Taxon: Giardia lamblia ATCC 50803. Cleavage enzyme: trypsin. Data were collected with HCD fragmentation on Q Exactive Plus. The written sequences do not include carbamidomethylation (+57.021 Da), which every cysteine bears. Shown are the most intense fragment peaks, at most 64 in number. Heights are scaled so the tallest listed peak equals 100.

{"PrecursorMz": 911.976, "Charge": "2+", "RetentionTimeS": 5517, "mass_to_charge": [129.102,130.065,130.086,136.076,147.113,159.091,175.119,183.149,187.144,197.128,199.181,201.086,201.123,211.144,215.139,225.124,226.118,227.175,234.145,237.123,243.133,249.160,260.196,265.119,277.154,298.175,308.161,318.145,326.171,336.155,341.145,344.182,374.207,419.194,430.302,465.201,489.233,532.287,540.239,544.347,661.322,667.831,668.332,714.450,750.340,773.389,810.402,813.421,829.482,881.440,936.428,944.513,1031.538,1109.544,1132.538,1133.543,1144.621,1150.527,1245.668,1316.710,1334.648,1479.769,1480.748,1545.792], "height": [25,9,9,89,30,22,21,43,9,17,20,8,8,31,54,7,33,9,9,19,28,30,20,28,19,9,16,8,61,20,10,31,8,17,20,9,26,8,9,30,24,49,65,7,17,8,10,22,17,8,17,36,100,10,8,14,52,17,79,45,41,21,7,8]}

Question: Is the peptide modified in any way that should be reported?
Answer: No, none to report.

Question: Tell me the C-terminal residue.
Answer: That is lysine (K).

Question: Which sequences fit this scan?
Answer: EITYATLSDDAVNGLIK, probability 0.99

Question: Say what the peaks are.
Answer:
y1+	147.113
y2+	260.196
y4+	430.302
y5+	544.347
y7+	714.450
y8+	829.482
y9+	944.513
y10+	1031.538
y11+	1144.621
y12+	1245.668
y13+	1316.710
y14+	1479.769
b2+	243.133
b3+	344.182
y1-H2O+	129.102
y1-NH3+	130.086
b2-H2O+	225.124
b3-H2O+	326.171
b4-H2O+	489.233
b6-H2O+	661.322
a2+	215.139
int. LI-CO	199.181
int. LS	201.123
int. LI	227.175
int. TY-CO	237.123
int. TY	265.119
int. TYA-H2O	318.145
int. TYA	336.155
imm(Y)	136.076

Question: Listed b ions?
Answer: b2 and b3.

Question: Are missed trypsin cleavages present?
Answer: There are none.

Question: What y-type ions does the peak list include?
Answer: y1, y2, y4, y5, y7, y8, y9, y10, y11, y12, y13 and y14.

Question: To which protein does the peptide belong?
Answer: non-specific serine/threonine protein kinase (GL50803_0026199, A8B9M4, Giardia intestinalis), residues 42 to 58.